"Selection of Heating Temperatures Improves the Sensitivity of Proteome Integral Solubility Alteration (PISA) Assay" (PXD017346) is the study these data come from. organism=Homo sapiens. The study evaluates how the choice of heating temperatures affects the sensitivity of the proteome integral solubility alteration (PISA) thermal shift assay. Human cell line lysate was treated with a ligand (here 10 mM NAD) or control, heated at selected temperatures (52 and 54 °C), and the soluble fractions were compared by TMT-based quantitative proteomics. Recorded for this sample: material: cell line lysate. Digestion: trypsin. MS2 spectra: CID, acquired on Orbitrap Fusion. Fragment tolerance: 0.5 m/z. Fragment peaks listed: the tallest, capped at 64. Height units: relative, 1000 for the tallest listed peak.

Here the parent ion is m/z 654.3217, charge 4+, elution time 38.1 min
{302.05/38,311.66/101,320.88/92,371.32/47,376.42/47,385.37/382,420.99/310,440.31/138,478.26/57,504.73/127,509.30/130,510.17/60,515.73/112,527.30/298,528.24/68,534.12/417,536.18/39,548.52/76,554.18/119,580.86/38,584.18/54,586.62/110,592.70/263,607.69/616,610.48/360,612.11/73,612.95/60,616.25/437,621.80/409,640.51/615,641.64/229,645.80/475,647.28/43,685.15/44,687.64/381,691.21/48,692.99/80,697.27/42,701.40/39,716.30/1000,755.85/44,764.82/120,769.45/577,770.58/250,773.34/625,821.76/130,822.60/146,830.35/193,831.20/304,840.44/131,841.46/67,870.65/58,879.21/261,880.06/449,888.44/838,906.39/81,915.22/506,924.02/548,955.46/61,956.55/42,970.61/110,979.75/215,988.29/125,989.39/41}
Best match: [TMT6plex]-PLSIEADDNGC[Carbamidomethyl]FPLDGHVLC[Carbamidomethyl]R
Match probability: 99%
Elemental formula: C109[13C]4H177N30[15N]O36S2; Calculated monoisotopic mass: 2613.2518 Da; Intensity explained: 54%; Source protein: Zyxin (ZYX, Q15942); Observed mass: 2613.258 Da
Marked peaks:
{302.05/38 (unassigned),311.66/101 (unassigned),320.88/92 (b_4^2+),371.32/47 (y_6^2+),376.42/47 (unassigned),385.37/382 (unassigned),420.99/310 (unassigned),440.31/138 (b_2),478.26/57 (unassigned),504.73/127 (unassigned),509.30/130 (b_3-18),510.17/60 (b_3-18 13C),515.73/112 (y_13^3+),527.30/298 (b_3),528.24/68 (b_3 13C),534.12/417 (unassigned),536.18/39 (unassigned),548.52/76 (unassigned),554.18/119 (y_14^3+),580.86/38 (unassigned),584.18/54 (unassigned),586.62/110 (unassigned),592.70/263 (y_15^3+ or b_9^2+),607.69/616 (y_10^2+),610.48/360 (unassigned),612.11/73 (unassigned),612.95/60 (unassigned),616.25/437 (y_16^3+),621.80/409 (b_10^2+),640.51/615 (b_4),641.64/229 (b_4 13C),645.80/475 (unassigned),647.28/43 (unassigned),685.15/44 (unassigned),687.64/381 (y_11^2+),691.21/48 (unassigned),692.99/80 (unassigned),697.27/42 (unassigned),701.40/39 (b_11^2+),716.30/1000 (y_12^2+),755.85/44 (unassigned),764.82/120 (unassigned),769.45/577 (b_5),770.58/250 (b_5 13C),773.34/625 (y_13^2+),821.76/130 (unassigned),822.60/146 (unassigned),830.35/193 (y_14^2+),831.20/304 (unassigned),840.44/131 (b_6),841.46/67 (b_6 13C),870.65/58 (unassigned),879.21/261 (unassigned),880.06/449 (b_14^2+),888.44/838 (unassigned),906.39/81 (unassigned),915.22/506 (unassigned),924.02/548 (unassigned),955.46/61 (b_7),956.55/42 (b_7 13C),970.61/110 (unassigned),979.75/215 (unassigned),988.29/125 (y_17^2+),989.39/41 (unassigned)}